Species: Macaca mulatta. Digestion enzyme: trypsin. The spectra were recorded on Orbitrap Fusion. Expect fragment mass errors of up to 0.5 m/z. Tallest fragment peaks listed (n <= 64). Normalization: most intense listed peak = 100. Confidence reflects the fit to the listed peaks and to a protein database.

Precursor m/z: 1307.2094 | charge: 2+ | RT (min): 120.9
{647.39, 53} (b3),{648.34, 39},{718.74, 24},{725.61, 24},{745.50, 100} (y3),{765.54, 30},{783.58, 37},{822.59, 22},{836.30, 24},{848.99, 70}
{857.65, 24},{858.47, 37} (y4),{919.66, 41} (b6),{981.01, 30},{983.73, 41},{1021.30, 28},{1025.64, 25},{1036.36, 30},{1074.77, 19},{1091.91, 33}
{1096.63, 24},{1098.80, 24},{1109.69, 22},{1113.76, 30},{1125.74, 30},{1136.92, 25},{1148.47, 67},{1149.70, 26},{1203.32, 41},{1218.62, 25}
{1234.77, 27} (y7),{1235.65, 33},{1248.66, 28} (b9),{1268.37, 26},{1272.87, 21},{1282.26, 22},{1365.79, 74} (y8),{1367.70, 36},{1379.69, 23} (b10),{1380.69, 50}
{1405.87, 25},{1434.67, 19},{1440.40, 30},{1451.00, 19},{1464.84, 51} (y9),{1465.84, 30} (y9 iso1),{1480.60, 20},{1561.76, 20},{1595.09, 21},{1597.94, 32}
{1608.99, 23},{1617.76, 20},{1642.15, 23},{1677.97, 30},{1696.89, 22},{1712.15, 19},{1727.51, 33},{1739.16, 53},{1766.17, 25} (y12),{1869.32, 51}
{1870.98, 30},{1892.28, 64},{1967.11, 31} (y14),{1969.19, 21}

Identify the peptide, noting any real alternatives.
[TMTpro]-NLDSNAVMVMVNYIFFK[TMTpro]
Est. probability: 99%